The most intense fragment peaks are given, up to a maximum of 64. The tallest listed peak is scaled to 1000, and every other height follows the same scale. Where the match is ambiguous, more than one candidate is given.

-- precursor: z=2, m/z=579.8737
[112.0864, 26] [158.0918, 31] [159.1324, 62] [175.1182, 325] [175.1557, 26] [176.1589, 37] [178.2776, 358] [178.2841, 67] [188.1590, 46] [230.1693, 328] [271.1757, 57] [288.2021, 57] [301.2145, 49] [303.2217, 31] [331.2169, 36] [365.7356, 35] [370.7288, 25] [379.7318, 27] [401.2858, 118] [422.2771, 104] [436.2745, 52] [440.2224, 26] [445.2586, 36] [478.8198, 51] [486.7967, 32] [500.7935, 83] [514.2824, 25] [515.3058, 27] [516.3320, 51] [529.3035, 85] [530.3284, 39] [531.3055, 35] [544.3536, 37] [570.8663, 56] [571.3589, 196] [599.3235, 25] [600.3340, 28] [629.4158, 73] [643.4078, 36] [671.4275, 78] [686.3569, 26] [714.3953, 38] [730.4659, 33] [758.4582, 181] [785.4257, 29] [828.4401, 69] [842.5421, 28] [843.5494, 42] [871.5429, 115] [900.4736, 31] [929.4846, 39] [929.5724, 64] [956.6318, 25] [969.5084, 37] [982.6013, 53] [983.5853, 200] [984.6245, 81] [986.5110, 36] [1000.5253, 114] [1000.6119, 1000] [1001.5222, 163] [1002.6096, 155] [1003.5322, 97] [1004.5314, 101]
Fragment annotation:
mz,ion
175.1182,y1+ +R
288.2021,y2+ +L
401.2858,y3+ +I
842.5421,y8+
758.4582,b6+
871.5429,b7+ +I
984.6245,b8+ +L
158.0918,y1-NH3+
271.1757,y2-NH3+
730.4659,a6+
843.5494,a7+
956.6318,a8+
570.8663,parent-H2O++
571.3589,parent-NH3++
112.0864,imm(R-NH3)
230.1693,tag ion
Suggested sequence: (+229.16)-SLASGLILR
Certainty: about even
Other possibilities: (+229.16)-QSLSLLLR (less likely)
Measured neutral mass: 1157.733 Da

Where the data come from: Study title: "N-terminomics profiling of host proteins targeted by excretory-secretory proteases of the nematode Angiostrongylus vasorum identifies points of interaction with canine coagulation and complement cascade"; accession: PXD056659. Species listed for the study: Canis lupus familiaris and Angiostrongylus vasorum. Recorded for this sample: material: plasma (citrate); health: healthy; tmt channels: Angiostrongylus vasorum ESP-treated and PBS control, 5 dogs each; extract: post-polymer N-terminal peptides (TAILS). For digestion, trypsin was used. Which instrument and fragmentation? Orbitrap Fusion Lumos and HCD.